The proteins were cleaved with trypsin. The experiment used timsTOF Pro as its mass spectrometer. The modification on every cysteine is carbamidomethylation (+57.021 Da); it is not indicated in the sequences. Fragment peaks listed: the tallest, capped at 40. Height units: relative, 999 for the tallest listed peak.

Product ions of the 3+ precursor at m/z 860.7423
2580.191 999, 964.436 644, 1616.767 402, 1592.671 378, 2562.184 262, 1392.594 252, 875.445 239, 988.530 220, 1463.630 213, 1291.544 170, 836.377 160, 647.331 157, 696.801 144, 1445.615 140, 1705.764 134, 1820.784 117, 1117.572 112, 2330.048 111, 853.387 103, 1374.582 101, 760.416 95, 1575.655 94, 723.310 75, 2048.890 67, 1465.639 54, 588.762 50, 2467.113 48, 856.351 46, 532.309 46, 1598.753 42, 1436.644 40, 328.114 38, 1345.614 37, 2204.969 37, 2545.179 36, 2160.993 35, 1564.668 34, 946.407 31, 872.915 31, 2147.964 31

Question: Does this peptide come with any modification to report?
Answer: No, there is none to report.

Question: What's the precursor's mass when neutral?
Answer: Applying (m/z − 1.00728) × 3 yields 2579.205 Da.

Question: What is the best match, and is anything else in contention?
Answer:
#1 LHGNHNYQPDDTAELDIDVGTQK, probability 99%

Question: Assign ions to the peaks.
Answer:
- 328.114: internal PDD
- 532.309: y5
- 588.762: b10(2+)
- 647.331: y6
- 696.801: b12(2+)
- 723.310: b13-H2O(2+)
- 760.416: y7
- 836.377: b7
- 853.387: b15(2+)
- 872.915: y16(2+)
- 875.445: y8
- 964.436: b8
- 988.530: y9
- 1117.572: y10
- 1291.544: b11
- 1374.582: b12-H2O
- 1392.594: b12
- 1445.615: b13-H2O
- 1463.630: b13
- 1564.668: a14
- 1575.655: b14-NH3
- 1592.671: b14
- 1598.753: y15-H2O
- 1616.767: y15
- 1705.764: b15
- 1820.784: b16
- 2048.890: b18
- 2147.964: b19
- 2204.969: b20
- 2330.048: y21
- 2467.113: y22
- 2580.191: parent

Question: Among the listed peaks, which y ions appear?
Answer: y5, y6, y7, y8, y9, y10, y15, y16, y21 and y22.

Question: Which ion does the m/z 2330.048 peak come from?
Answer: Peak m/z 2330.048 -> y21: the last 21 residues (GNHNYQPDDTAELDIDVGTQK), charge 1+.

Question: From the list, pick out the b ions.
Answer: b7, b8, b10, b11, b12, b13, b14, b15, b16, b18, b19 and b20.

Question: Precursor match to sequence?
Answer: By calculation the m/z is 860.7369, which means an error of +6.3 ppm.